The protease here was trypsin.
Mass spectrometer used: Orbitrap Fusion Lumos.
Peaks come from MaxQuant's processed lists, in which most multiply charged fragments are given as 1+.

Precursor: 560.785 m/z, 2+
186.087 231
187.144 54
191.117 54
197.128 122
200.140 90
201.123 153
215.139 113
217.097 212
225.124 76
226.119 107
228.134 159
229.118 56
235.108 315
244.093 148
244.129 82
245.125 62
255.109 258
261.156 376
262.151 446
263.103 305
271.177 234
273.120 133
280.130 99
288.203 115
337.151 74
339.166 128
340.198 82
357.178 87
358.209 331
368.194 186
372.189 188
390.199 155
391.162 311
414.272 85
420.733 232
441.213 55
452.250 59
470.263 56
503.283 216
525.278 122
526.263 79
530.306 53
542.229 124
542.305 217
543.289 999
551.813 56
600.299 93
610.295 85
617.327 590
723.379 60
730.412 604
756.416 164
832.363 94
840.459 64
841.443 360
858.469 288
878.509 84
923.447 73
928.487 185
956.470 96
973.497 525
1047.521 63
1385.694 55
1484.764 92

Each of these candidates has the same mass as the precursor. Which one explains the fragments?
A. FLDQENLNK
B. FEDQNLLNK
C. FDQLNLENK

C fits best.

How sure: secure, 99%
Fragment matches: 261.16 [y2+] | 390.20 [y3+] | 503.28 [y4+] | 617.33 [y5+] | 730.41 [y6+] | 858.47 [y7+] | 973.50 [y8+] | 263.10 [b2+] | 391.16 [b3+] | 244.13 [y2-NH3+] | 372.19 [y3-H2O+] | 600.30 [y5-NH3+] | 840.46 [y7-H2O+] | 841.44 [y7-NH3+] | 420.73 [y7-H2O++] | 956.47 [y8-NH3+] | 235.11 [a2+] | 200.14 [internal LN-CO] | 228.13 [internal LN] | 244.09 [internal DQ] | 357.18 [internal DQL] | 470.26 [internal LNLE]